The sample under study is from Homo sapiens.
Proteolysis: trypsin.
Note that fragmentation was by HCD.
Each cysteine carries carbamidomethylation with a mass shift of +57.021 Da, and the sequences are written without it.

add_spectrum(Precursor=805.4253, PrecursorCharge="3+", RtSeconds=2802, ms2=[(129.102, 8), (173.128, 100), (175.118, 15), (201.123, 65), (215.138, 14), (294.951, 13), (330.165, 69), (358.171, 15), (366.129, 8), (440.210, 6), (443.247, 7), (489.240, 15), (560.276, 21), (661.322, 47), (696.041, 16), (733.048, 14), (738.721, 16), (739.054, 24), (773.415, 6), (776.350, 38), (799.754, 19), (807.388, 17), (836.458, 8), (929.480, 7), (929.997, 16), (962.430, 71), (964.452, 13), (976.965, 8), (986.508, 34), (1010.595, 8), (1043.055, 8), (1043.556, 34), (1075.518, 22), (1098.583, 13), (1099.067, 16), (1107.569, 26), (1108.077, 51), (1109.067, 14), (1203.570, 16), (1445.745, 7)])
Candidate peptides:
1. TVEINGEKVKLQIWDTAGQER | 99%
Modified residues: none | Molecular formula: C105H172N30O35 | Theoretical neutral mass: 2413.2601 Da | Explained intensity: 76% | Precursor neutral mass: 2413.254 Da
Fragment annotation:
* 173.13 = a(2)+
* 175.12 = y(1)+
* 201.12 = b(2)+
* 330.17 = b(3)+
* 358.17 = internal TAGQ
* 443.25 = b(4)+
* 489.24 = y(4)+
* 560.28 = y(5)+
* 661.32 = y(6)+
* 738.72 = y(19)+++
* 739.05 = y(19)+++ 13C
* 776.35 = y(7)+
* 799.75 = precursor-NH3+++
* 836.46 = y(14)++
* 962.43 = y(8)+
* 986.51 = y(17)++
* 1043.06 = y(18)++
* 1075.52 = y(9)+
* 1099.07 = y(19)-NH3++
* 1107.57 = y(19)++
* 1108.08 = y(19)++ 13C
* 1203.57 = y(10)+